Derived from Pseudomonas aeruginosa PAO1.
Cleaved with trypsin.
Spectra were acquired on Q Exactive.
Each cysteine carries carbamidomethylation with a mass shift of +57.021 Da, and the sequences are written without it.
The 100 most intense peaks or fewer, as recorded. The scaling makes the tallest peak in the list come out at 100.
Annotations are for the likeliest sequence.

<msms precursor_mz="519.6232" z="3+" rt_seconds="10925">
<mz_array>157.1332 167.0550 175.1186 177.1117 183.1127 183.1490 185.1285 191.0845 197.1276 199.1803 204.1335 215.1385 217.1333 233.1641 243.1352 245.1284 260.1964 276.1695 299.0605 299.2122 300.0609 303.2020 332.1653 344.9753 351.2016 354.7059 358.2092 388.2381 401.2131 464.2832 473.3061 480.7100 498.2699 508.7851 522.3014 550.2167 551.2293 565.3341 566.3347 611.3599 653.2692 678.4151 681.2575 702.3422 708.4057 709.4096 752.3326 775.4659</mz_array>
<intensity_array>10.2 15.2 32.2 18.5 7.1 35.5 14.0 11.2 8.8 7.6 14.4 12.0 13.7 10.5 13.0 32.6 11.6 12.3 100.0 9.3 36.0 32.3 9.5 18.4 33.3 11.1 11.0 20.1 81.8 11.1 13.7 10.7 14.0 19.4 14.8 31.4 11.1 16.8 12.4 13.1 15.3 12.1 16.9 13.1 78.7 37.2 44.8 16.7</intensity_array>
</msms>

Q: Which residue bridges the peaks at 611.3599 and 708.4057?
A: Measured gap 97.0458 versus residue mass 97.0528: a match to proline (P).

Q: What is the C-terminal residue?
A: Residue: lysine (K).

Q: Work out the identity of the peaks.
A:
| m/z | ion |
|---|---|
| 204.1335 | y2 +GK |
| 351.2016 | y3 +F |
| 464.2832 | y4 +I |
| 611.3599 | y5 +F |
| 708.4057 | y6 +P |
| 354.7059 | y6²⁺ |
| 332.1653 | b3 +M(ox)AL |
| 191.0845 | a2 |
| 709.4096 | y6 iso1 |

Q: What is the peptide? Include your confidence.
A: M(ox)ALELFKPFIFGK
How sure: almost certain

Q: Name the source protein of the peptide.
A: DNA-directed RNA polymerase subunit beta' (rpoC, Q9HWC9), residues 372 to 384.

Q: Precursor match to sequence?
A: The mass error is +0.3 ppm, as the calculated m/z is 519.6230.

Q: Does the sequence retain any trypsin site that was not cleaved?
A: There are none.